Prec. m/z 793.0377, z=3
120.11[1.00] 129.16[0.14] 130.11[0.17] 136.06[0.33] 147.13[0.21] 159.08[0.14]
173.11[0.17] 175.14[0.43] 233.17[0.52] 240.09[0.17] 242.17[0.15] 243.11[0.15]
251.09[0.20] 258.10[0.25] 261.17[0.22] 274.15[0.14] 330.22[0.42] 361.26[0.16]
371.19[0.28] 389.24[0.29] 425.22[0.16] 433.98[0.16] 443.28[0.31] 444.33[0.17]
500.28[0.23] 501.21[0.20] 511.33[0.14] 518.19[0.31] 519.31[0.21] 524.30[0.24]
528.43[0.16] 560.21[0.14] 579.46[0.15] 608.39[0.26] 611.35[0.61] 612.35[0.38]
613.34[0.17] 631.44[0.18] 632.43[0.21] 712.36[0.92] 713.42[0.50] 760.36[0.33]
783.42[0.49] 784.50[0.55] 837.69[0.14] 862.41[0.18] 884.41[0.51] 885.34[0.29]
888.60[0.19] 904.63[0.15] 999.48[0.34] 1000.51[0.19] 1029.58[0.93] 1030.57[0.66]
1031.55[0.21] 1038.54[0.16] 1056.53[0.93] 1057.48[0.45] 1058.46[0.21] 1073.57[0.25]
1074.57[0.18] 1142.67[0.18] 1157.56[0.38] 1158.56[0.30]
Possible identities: {"FLQELEQQGFTGDTATSYADR": "very strong"}
Mods: none; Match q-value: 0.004; Neutral mass: 2376.091 Da; Specificity: one end was not made by the enzyme
Marked peaks: 120.11: F immonium, 136.06: Y immonium, 175.14: y(1), 233.17: a(2), 261.17: b(2), 361.26: y(3), 371.19: b(3)-H2O, 389.24: b(3), 500.28: b(4)-H2O or y(9)^2+, 518.19: b(4), 524.30: y(4), 579.46: y(11)^2+, 611.35: y(5), 631.44: b(5), 712.36: y(6), 713.42: y(6) isotope, 760.36: b(6), 783.42: y(7), 884.41: y(8), 885.34: y(8) isotope, 888.60: b(7), 999.48: y(9), 1000.51: y(9) isotope, 1056.53: y(10), 1057.48: y(10) isotope, 1073.57: b(9), 1074.57: b(9) isotope, 1157.56: y(11), 1158.56: y(11) isotope

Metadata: The digest was prepared with trypsin. The instrument was Orbitrap Fusion, and the fragmentation method was HCD. Fragment masses are of low resolution, good to about 0.5 m/z.